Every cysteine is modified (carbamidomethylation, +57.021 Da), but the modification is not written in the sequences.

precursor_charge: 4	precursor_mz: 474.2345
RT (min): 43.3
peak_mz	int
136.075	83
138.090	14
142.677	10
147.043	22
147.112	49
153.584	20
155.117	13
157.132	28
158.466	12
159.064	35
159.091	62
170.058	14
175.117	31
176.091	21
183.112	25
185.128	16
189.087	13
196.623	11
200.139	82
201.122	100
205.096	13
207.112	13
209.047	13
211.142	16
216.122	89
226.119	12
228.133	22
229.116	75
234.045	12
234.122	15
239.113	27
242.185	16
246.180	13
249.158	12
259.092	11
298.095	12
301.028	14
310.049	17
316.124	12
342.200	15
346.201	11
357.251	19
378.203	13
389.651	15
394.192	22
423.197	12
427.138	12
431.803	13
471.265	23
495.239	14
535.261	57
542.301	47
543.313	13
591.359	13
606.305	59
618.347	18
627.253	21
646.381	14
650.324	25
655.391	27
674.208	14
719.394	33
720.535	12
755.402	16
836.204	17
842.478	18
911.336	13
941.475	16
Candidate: VTHCEVQVWHDAVSVK
Match confidence: highly likely
Mods: only the fixed ones; Precursor mass error: -6.0 ppm; Share of listed intensity explained: 20%; Cleavages seen: 7 of 15; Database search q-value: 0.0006; From protein: Uncharacterized protein (NITMOv2_0320, A0A0K2G727); Protein positions: 16-31; Taxon: Nitrospira moscoviensis
Peak annotations:
147.112	y1
246.180	y2
618.347	y6
755.402	y7
378.203	y7^2
941.475	y8
201.122	b2
627.253	b5
183.112	b2-H2O
159.091	Imm-W

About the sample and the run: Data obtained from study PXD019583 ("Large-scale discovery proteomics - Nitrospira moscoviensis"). Material from Nitrospira moscoviensis was analysed. Sample details: run type: fraction series; strain: M-1; genome: NZ_CP011801.1; material: cells; medium: NOB mineral salts medium with nitrite; setting: membrane bioreactor, steady state; extract: soluble protein fraction, high pH reversed-phase fractionated; fraction: high pH fraction 5. Digestion enzyme: trypsin. MS instrument: Q Exactive.